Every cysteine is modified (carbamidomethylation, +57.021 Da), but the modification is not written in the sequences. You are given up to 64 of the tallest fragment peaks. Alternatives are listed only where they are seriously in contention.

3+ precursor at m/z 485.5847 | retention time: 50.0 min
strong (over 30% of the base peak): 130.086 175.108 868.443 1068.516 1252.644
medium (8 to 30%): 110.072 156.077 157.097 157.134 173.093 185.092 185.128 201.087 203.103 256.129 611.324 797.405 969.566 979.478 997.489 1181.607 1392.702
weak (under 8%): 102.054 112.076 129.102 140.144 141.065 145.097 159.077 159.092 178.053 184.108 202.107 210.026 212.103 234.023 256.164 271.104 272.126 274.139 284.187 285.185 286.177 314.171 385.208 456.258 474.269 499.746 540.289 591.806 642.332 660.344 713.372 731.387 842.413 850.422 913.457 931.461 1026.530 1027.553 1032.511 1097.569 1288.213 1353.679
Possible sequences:
#1 TTAIAEAWARLDH (confident, 99%)
Formula: C64H99N19O20 | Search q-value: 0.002 | Order not fixed by the main ion series: R10-L11
Fragment matches:
  1068.516 y9+
  868.443 y7+
  175.108 a2+
  1252.644 y11+
  157.134 AI-CO internal
  797.405 y6+
  997.489 y8+
  156.077 y1+
  185.092 b2-H2O+
  1181.607 y10+
  185.128 AI internal
  203.103 b2+
  256.129 b3-H2O+
  611.324 y5+
  110.072 imm H
  173.093 TA internal
  201.087 AE internal
  979.478 y8-H2O+
  272.126 AEA internal
  256.164 AIA internal
  145.097 TA-CO internal
  102.054 imm E
  159.092 imm W
  271.104 y2+
  274.139 b3+
  540.289 y4+
  1353.679 y12+
  385.208 AIAE internal
  314.171 IAE internal
  850.422 y7-H2O+
  456.258 ARLD internal
  286.177 TAI internal

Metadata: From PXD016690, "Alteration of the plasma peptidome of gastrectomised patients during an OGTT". The sample was taken from Homo sapiens. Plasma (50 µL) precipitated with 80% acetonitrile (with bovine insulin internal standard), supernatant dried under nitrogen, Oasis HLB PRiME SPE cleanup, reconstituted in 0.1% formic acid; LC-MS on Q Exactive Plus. Data were acquired on peptides that had not been treated with a protease.